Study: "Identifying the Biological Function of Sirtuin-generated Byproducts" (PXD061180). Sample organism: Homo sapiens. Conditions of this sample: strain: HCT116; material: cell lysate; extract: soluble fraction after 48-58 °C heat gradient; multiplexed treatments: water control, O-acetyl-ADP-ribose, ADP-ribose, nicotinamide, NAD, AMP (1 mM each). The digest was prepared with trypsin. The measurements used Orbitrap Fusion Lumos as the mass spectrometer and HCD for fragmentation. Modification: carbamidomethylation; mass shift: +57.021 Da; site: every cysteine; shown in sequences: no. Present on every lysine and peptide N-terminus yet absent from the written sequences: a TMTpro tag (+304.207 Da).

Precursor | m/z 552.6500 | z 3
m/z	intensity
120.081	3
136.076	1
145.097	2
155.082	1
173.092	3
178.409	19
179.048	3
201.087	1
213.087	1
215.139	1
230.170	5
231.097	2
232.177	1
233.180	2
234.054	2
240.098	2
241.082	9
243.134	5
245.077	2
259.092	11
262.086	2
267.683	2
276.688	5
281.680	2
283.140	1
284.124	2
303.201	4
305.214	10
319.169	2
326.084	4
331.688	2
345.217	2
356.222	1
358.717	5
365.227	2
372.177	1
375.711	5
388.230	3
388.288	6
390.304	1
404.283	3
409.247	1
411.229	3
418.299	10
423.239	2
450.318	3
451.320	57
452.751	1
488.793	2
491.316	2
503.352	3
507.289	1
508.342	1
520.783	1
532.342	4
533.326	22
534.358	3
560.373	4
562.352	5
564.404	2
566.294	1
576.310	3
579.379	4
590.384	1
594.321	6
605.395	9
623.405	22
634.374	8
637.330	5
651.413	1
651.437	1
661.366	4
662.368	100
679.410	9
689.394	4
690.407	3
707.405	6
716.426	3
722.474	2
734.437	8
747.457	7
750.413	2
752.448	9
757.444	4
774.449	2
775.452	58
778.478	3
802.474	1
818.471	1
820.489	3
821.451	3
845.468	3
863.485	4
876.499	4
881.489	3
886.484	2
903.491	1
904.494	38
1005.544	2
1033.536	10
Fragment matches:
y1	451.320
y2^2+	276.688
y3	623.405
y4	752.448
y5	881.489
b1	418.299
b2	533.326
b3	662.368
b4	775.452
b5	904.494
b6	1033.536
y2-18	534.358
y2-18^2+	267.683
y3-18	605.395
y3-18^2+	303.201
y4-18	734.437
y5-18	863.485
b4-18	757.444
b5-18	886.484
a1	390.304
a3	634.374
a4	747.457
a5	876.499
a6	1005.544
internal AT-28	145.097
internal AT-18	155.082
internal AT	173.092
internal EA	201.087
internal EL-28	215.139
internal EE-28	231.097
internal EE-18	241.082
internal EL	243.134
internal DE	245.077
internal EE	259.092
internal ELE	372.177
intact tag	305.214
Plausible peptides:
#1 LDELEEATK | secure
Modified residues: only the fixed ones
Calculated monoisotopic mass: 1654.9275 Da
Error: +0.4 ppm
Share of listed intensity explained: 70%
Cleavages seen: 8 of 8
Observed mass: 1654.928 Da
Probable co-eluting peptide: GGM[+15.9949]ALALAVTK/3 at m/z 552.67, with b3 566.294, b4 637.330, y3 651.437, y4 722.474, b5 750.413, b6 821.451